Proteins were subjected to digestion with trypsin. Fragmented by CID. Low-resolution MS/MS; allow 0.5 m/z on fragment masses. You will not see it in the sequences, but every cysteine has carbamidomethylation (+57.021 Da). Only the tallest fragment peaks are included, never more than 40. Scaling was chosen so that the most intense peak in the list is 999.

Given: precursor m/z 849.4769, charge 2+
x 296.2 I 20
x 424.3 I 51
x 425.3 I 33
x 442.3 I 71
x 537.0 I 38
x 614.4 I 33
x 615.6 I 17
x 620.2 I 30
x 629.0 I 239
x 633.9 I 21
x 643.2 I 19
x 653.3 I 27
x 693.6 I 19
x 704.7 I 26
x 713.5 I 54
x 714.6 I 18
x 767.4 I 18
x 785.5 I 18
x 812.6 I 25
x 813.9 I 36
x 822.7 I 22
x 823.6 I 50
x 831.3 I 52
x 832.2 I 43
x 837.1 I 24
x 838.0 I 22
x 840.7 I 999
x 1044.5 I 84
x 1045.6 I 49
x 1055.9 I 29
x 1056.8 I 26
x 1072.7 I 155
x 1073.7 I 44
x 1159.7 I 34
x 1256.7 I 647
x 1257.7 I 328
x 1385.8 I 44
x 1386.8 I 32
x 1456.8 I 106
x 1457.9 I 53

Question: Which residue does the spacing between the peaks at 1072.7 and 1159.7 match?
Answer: Between the peaks lies a gap of 87.0, matching serine (S), for which the residue mass is 87.0.

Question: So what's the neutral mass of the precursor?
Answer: Applying (m/z − 1.00728) × 2 yields 1696.939 Da.

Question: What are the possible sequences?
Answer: QIAEPSPYVVLSLGPK, firm

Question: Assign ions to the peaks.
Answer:
m/z 296.2: b3-17
m/z 424.3: b4-18
m/z 442.3: b4
m/z 537.0: y10^2+
m/z 614.4: y6
m/z 615.6: y6 iso1
m/z 629.0: y12^2+
m/z 713.5: y7
m/z 714.6: y7 iso1
m/z 812.6: y8
m/z 840.7: precursor-18^2+
m/z 1072.7: y10
m/z 1073.7: y10 iso1
m/z 1159.7: y11
m/z 1256.7: y12
m/z 1257.7: y12 iso1
m/z 1385.8: y13
m/z 1386.8: y13 iso1
m/z 1456.8: y14
m/z 1457.9: y14 iso1